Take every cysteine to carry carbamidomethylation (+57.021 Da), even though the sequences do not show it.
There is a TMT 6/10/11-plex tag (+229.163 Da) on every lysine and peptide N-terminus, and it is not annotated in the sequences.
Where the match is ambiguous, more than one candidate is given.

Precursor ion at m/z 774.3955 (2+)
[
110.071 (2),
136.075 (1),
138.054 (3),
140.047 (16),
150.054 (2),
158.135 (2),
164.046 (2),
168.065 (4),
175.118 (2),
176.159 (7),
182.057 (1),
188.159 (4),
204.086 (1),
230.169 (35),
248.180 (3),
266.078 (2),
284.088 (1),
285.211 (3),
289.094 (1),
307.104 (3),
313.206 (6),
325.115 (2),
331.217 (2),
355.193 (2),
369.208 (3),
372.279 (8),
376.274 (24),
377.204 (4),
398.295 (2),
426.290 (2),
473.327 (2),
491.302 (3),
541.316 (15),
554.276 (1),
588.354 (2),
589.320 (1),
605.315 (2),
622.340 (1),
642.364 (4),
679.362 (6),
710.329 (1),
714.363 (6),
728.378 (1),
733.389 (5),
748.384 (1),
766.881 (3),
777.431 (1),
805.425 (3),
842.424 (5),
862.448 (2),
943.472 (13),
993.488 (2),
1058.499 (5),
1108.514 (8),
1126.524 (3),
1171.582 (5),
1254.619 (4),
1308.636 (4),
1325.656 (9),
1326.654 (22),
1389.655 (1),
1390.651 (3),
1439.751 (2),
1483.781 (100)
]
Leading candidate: M[+15.9949]IDTYGMDK - 0.99
Mods: oxidation on M1 | Share of listed intensity explained: 35% | Cleavages seen: 8 of 8 | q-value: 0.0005 | Protein: VWFA domain-containing protein (NEMVEDRAFT_v1g207953, A7S7E3) | Protein positions: 4462-4470 | Organism: Nematostella vectensis | Order taken from the database: none
Assignments:
- 376.274: y1
- 491.302: y2
- 622.340: y3
- 679.362: y4
- 842.424: y5
- 943.472: y6
- 1058.499: y7
- 1171.582: y8
- 377.204: b1
- 605.315: b3
- 426.290: b2-CH4SO
- 541.316: b3-CH4SO
- 642.364: b4-CH4SO
- 805.425: b5-CH4SO
- 862.448: b6-CH4SO
- 993.488: b7-CH4SO
- 1108.514: b8-CH4SO
- 136.075: imm(Y)
- 230.169: tag ion

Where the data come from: Sample source (organism): Nematostella vectensis. Conditions of this sample: material: decellularized mesoglea (extracellular matrix). Proteins were subjected to digestion with trypsin. Note that the instrument was Q Exactive.